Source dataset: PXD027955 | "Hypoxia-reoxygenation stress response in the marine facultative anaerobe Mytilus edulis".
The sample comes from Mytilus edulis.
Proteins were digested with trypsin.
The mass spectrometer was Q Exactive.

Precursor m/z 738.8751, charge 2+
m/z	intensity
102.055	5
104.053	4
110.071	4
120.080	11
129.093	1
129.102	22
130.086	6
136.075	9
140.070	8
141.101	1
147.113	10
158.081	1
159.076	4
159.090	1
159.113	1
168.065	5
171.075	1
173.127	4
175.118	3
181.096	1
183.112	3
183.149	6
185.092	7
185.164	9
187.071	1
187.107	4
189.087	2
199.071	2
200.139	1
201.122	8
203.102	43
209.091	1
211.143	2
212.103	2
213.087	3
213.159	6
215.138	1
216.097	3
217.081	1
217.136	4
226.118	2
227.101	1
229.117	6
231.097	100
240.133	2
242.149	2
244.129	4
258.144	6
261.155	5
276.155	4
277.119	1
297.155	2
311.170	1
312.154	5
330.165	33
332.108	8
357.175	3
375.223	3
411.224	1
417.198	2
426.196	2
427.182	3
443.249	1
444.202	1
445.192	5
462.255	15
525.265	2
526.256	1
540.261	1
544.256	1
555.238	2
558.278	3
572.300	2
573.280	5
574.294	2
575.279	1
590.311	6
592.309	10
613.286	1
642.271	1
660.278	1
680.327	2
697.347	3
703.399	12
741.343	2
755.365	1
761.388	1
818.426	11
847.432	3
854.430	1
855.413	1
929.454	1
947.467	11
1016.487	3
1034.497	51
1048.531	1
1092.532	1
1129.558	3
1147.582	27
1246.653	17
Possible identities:
1) TEVLSEDLQSVEK	99%
Elemental formula: C62H105N15O26
Explained intensity: 74%
Backbone bonds with an ion: 11 of 12
Observed mass: 1475.736 Da
Fragment annotation:
102.055: immonium E
129.102: y1-H2O
130.086: y1-NH3
147.113: y1
159.113: internal SV-CO
173.127: internal LS-CO
183.112: internal LS-H2O
185.164: internal VL-CO
187.107: internal SV
189.087: internal SE-CO
199.071: internal SE-H2O
201.122: internal LS
203.102: a2
213.087: b2-H2O
213.159: internal VL
216.097: internal QS
217.081: internal SE
229.117: internal EV
231.097: b2
242.149: internal LQ
258.144: y2-H2O
276.155: y2
312.154: b3-H2O
330.165: b3
332.108: internal SED
357.175: internal DLQ
375.223: y3
443.249: b4
445.192: internal LSED
462.255: y4
572.300: y5-H2O
574.294: y10++
590.311: y5
703.399: y6
818.426: y7
929.454: y8-H2O
947.467: y8
1016.487: y9-H2O
1034.497: y9
1147.582: y10
1246.653: y11